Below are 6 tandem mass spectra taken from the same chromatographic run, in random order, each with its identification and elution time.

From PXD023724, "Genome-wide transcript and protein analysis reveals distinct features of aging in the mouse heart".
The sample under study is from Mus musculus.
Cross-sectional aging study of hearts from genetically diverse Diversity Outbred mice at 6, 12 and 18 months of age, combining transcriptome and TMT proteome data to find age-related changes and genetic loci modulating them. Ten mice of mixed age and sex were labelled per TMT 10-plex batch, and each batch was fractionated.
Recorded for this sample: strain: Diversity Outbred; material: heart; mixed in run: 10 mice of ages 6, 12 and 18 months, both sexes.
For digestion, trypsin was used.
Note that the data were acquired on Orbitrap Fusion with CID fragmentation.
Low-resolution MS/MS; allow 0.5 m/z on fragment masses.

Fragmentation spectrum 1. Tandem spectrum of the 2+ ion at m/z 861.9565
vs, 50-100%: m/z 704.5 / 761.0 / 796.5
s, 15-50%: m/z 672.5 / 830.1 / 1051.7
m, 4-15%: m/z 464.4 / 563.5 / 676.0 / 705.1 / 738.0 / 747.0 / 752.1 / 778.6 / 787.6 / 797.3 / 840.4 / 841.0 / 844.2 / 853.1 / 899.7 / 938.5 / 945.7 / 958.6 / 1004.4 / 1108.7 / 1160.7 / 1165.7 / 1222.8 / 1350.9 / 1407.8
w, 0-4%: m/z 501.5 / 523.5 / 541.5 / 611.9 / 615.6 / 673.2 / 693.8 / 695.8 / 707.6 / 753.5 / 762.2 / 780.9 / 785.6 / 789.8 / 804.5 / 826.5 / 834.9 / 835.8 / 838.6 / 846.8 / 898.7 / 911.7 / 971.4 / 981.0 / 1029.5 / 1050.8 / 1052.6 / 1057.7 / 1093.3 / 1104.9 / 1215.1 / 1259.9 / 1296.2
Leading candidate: [+229.1629]-YAVGSAC[+57.0215]IGGGQGIAL (confidence 0.99)
Peak identities:
* 464.4 = b2
* 501.5 = y5
* 541.5 = y6-17
* 563.5 = b3
* 615.6 = y7
* 672.5 = y8
* 707.6 = b5
* 778.6 = b6
* 785.6 = y9
* 853.1 = parent-18^2+
* 938.5 = b7
* 945.7 = y10
* 1051.7 = b8
* 1052.6 = b8 13C
* 1108.7 = b9
* 1160.7 = y13
* 1165.7 = b10
* 1222.8 = b11
* 1259.9 = y14
* 1350.9 = b12
* 1407.8 = b13
Eluted at 114.1 min

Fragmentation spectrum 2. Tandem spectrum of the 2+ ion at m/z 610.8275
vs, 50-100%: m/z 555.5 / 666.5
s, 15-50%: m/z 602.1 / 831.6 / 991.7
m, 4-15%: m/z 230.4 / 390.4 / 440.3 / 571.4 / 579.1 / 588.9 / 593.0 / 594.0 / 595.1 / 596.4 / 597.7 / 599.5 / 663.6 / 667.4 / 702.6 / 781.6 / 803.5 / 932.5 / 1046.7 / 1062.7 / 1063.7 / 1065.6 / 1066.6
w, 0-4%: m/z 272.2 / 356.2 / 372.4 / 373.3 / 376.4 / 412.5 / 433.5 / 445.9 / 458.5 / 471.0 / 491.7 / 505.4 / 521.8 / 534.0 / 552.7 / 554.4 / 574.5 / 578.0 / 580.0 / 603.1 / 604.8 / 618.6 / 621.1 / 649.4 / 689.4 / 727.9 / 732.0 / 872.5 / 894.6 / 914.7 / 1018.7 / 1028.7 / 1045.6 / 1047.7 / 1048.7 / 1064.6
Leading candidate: [+229.1629]-PIDFETNR (confidence 0.99)
Peak identities:
* 272.2 = y2-17
* 373.3 = y3-17
* 390.4 = y3
* 555.5 = b3
* 602.1 = parent-18^2+
* 649.4 = y5-17
* 666.5 = y5
* 667.4 = y5 13C
* 702.6 = b4
* 781.6 = y6
* 831.6 = b5
* 894.6 = y7
* 914.7 = b6-18
* 932.5 = b6
* 1028.7 = b7-18
* 1046.7 = b7
* 1047.7 = b7 13C
Eluted at 52.6 min

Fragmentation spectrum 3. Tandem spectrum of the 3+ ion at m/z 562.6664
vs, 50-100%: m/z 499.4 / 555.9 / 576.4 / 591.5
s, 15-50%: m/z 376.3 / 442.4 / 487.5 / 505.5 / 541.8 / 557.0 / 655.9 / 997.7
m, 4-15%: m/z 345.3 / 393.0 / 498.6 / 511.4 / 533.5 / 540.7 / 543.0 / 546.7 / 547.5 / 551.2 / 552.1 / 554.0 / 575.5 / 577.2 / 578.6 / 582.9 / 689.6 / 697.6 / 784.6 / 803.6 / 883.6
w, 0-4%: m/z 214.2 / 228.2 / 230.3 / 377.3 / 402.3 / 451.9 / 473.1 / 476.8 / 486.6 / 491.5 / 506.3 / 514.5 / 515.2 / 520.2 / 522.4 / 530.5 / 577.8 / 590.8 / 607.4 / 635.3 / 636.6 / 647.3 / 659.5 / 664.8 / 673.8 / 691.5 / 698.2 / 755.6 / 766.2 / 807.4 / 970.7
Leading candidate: [+229.1629]-GTVPAEVNIAEK[+229.1629] (confidence 0.99)
Peak identities:
* 376.3 = y1
* 377.3 = y1 13C
* 442.4 = b7^2+
* 487.5 = b3
* 499.4 = b8^2+
* 505.5 = y2
* 506.3 = y2 13C
* 555.9 = b9^2+
* 576.4 = y3
* 591.5 = b10^2+
* 655.9 = b11^2+
* 689.6 = y4
* 784.6 = b6
* 803.6 = y5
* 883.6 = b7
* 997.7 = b8
Eluted at 68.8 min

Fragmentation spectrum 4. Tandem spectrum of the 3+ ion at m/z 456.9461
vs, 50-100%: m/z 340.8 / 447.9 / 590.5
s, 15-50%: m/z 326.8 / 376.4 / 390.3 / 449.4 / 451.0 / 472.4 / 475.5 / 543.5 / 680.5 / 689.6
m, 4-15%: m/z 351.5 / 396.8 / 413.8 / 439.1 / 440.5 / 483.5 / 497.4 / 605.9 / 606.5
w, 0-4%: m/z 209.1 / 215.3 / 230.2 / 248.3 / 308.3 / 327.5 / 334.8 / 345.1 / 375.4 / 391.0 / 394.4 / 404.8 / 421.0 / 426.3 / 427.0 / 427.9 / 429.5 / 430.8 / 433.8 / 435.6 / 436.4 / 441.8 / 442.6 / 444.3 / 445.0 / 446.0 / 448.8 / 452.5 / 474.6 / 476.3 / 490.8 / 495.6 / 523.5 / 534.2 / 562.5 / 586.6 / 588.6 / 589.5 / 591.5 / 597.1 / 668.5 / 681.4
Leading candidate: [+229.1629]-IEAHVDVK[+229.1629] (confidence 0.99)
Peak identities:
* 340.8 = b4^2+
* 376.4 = y1
* 390.3 = b5^2+
* 439.1 = b6-18^2+
* 447.9 = b6^2+
* 449.4 = y6^2+
* 472.4 = b2
* 475.5 = y2
* 476.3 = y2 13C
* 497.4 = b7^2+
* 543.5 = b3
* 590.5 = y3
* 591.5 = y3 13C
* 680.5 = b4
* 681.4 = b4 13C
* 689.6 = y4
Eluted at 41.8 min

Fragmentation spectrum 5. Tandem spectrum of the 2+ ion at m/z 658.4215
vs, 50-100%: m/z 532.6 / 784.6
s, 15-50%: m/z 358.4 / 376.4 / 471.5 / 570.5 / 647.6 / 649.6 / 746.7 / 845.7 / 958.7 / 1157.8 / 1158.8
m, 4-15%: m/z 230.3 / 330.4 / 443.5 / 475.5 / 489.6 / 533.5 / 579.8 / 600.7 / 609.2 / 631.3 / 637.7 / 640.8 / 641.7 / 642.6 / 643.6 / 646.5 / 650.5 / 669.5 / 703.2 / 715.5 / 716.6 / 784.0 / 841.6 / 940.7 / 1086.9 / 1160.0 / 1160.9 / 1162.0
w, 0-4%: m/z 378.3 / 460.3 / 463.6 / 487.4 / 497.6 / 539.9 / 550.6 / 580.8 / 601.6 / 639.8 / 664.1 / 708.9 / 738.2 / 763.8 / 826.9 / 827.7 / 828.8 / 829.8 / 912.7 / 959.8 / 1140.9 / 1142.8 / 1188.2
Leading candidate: [+229.1629]-QLVVDGVK[+229.1629] (confidence 0.99)
Peak identities:
* 330.4 = a1
* 358.4 = b1 or y1-18
* 376.4 = y1
* 443.5 = a2
* 471.5 = b2
* 475.5 = y2
* 532.6 = y3
* 533.5 = y3 13C
* 570.5 = b3
* 647.6 = y4
* 649.6 = parent-18^2+
* 669.5 = b4
* 746.7 = y5
* 784.6 = b5
* 828.8 = y6-17
* 841.6 = b6
* 845.7 = y6
* 912.7 = a7
* 940.7 = b7
* 958.7 = y7
* 959.8 = y7 13C
Eluted at 65.1 min

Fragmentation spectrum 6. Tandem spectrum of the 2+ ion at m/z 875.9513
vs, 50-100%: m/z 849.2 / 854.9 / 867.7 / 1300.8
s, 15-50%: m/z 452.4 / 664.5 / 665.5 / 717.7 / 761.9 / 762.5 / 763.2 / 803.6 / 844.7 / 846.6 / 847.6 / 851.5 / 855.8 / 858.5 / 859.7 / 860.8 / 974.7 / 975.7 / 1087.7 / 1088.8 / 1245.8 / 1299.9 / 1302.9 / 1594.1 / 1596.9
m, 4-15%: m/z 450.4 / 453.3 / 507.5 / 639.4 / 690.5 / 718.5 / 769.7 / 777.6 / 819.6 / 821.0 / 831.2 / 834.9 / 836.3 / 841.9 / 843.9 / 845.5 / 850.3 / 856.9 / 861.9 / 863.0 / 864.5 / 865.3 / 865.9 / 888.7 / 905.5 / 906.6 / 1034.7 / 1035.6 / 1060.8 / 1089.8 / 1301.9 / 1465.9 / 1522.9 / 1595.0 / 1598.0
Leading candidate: [+229.1629]-GYGPIEQLPDYNR (confidence 0.99)
Peak identities:
* 450.4 = b2
* 452.4 = y3
* 453.3 = y3 13C
* 507.5 = b3
* 664.5 = y5
* 717.7 = b5
* 718.5 = b5 13C
* 777.6 = y6
* 846.6 = b6
* 847.6 = b6 13C
* 888.7 = y7-17
* 905.5 = y7
* 974.7 = b7
* 1034.7 = y8
* 1087.7 = b8
* 1299.9 = b10
Eluted at 73.2 min